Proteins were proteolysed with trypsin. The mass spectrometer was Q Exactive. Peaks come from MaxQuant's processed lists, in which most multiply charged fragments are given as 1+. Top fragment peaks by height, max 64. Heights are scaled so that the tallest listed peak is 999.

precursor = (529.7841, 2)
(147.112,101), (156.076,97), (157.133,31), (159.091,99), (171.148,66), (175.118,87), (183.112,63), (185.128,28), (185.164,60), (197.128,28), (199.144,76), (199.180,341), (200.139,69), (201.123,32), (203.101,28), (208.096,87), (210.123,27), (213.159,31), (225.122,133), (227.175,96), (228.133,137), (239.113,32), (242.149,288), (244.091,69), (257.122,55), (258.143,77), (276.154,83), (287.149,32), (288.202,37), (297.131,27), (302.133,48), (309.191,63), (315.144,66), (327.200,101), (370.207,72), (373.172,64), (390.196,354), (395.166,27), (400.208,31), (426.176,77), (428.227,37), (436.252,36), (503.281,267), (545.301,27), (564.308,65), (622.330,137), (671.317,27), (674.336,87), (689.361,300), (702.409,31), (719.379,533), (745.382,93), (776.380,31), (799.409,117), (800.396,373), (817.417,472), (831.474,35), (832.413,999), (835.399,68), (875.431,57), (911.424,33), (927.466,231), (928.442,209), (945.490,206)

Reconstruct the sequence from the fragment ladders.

The precursor sits at m/z 529.7841 with charge 2+, so the neutral mass is 1057.554 Da.

y ladder from the C-terminus, baseline water + proton = 19.018:
y1 147.112: +128.094 = K
y2 276.154: +129.042 = E
y3 390.196: +114.042 = N
y4 503.281: +113.085 = L/I
y5 689.361: +186.080 = W
y6 817.417: +128.056 = Q
Step from the final y ion to the whole peptide (MH+): 241.14 = maybe L/I + Q; order not shown

We read the b series from the N-terminus, starting from a proton (1.007):
b2 242.149: +241.142 = maybe L/I + Q; order not shown
b3 370.207: +128.058 = Q

So far the sequence reads [241.142]QWLNEK, with masses in place of the unread parts. L stands for leucine or isoleucine, which have the same mass.

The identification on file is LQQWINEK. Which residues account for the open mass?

LQ weighs 241.143, for the gap of 241.142.
Peptide mass: 1057.556 Da (calculated).

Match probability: 99%
Annotated peaks: 147.112 y1, 159.091 imm(W), 200.139 internal IN-CO, 225.122 b2-NH3, 228.133 internal IN, 242.149 b2, 244.091 internal NE, 257.122 internal QQ, 258.143 y2-H2O, 276.154 y2, 287.149 internal QW-CO, 315.144 internal QW, 370.207 b3, 373.172 y3-NH3, 390.196 y3, 400.208 y6-H2O++, 428.227 internal QWI, 503.281 y4, 689.361 y5, 799.409 y6-H2O, 800.396 y6-NH3, 817.417 y6, 927.466 y7-H2O, 928.442 y7-NH3